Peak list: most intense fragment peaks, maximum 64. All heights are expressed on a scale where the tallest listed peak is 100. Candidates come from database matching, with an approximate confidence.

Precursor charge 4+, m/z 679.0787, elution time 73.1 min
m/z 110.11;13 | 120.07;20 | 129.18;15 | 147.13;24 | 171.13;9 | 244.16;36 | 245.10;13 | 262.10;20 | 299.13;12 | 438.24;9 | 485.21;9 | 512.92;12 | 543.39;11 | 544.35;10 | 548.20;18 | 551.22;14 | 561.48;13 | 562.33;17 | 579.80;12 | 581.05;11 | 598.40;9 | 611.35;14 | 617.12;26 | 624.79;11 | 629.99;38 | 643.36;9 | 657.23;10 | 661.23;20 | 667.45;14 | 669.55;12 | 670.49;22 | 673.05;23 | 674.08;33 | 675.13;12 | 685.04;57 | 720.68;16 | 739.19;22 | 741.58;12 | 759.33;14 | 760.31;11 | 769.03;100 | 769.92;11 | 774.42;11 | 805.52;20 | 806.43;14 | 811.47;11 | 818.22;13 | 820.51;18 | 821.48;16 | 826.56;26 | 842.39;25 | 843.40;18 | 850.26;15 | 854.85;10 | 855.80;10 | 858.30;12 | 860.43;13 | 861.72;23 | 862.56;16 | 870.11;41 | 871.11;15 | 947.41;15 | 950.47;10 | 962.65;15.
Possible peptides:
- HVGTTDQPEKASSTAETMDEIQIPK, 99%
Modified residues: none | Precursor error: -2.0 ppm | Intensity explained: 15% | Cleavages seen: 8 of 24 | Protein: RNA helicase Mov10l1 (Mov10l1, Q99MV5) | Position in protein: 712-736 | Organism: Mus musculus | Observed mass: 2712.286 Da
What each peak is:
y(1): 147.13
y(2): 244.16
y(4): 485.21
y(5): 598.40
b(6): 611.35
b(7): 739.19
b(16) 2+: 820.51
y(7): 842.39
b(9)-H2O: 947.41

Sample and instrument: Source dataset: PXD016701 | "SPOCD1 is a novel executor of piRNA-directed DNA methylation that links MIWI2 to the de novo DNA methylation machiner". The sample analysed here came from Mus musculus. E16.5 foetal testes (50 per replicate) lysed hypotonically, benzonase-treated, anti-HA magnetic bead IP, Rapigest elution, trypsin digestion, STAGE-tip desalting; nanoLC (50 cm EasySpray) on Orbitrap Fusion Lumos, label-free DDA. The sample: material: foetal testis; time: embryonic day 16.5; genotype: Spocd1 HA-tagged (Spocd1HA/+); treatment: benzonase; extract: anti-HA immunoprecipitation. The sample was digested using trypsin. Note that the data were acquired on Orbitrap Fusion Lumos with HCD fragmentation. Expect fragment mass errors of up to 0.5 m/z.